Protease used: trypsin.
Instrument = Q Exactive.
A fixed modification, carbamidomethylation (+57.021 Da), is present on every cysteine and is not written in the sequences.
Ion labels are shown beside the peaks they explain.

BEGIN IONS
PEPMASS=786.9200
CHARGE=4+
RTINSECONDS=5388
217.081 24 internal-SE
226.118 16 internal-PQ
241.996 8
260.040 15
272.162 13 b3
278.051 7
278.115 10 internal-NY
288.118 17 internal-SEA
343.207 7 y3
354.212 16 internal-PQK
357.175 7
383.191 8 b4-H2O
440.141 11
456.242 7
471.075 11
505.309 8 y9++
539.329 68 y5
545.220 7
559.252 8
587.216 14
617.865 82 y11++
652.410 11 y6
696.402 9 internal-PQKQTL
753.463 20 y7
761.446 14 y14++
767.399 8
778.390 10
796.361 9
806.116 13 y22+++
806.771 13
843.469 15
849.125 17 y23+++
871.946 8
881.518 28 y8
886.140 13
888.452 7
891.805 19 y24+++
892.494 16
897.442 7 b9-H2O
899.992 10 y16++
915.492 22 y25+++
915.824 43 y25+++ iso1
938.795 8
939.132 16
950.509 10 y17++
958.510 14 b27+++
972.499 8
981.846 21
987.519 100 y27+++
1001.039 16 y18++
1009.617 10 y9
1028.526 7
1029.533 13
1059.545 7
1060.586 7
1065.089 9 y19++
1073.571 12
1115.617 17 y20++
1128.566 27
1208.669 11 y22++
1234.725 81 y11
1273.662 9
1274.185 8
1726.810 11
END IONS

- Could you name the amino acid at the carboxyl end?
  Arginine, R.

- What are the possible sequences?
  1. AISEAQESVTKTTNYSTVPQKQTLPVAPR | 99%

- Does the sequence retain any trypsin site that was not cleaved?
  2 missed, following K11 and K21.

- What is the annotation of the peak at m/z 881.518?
  m/z 881.518 is assigned as y8, that is, the last 8 residues (QTLPVAPR), charge 1+.

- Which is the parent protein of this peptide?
  Zinc finger CCCH domain-containing protein 14 (ZC3H14, Q6PJT7, Homo sapiens), residues 358 to 386.